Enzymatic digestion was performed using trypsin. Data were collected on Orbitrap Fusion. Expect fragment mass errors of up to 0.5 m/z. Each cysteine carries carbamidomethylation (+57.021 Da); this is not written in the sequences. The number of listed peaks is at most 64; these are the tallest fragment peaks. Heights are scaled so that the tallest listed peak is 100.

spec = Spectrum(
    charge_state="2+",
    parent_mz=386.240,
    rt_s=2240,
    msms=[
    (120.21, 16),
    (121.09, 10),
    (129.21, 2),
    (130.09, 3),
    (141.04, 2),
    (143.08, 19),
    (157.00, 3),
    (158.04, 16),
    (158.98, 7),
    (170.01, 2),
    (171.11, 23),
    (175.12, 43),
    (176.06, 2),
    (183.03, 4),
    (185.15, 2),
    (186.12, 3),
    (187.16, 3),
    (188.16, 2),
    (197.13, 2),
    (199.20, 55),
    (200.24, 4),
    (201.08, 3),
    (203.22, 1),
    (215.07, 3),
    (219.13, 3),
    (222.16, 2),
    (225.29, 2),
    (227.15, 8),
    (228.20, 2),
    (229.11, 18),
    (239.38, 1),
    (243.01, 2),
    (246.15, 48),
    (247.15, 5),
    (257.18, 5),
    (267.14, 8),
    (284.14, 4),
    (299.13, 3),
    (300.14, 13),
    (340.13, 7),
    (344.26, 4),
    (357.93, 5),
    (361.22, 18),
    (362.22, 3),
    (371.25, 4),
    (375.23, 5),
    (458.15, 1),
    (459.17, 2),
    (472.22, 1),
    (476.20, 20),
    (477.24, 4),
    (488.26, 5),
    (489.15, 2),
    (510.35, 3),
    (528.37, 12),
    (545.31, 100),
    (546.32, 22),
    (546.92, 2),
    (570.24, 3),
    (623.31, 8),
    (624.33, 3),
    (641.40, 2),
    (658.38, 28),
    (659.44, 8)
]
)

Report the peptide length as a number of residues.
7 residues.

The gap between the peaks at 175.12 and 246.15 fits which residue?
The gap equals 71.03 and corresponds to alanine (A), which has a residue mass of 71.04.

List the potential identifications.
IIGLEAR (99%)

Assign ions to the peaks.
y1 = 175.12, y2 = 246.15, y3 = 375.23, y4 = 488.26, y5 = 545.31, y6 = 658.38, b2 = 227.15, b3 = 284.14, y1-NH3 = 158.04, y2-NH3 = 229.11, y5-NH3 = 528.37, y6-NH3 = 641.40, b3-NH3 = 267.14, a2 = 199.20, y4 isotope = 489.15, y5 isotope = 546.32, y6 isotope = 659.44

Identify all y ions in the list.
y1, y2, y3, y4, y5 and y6.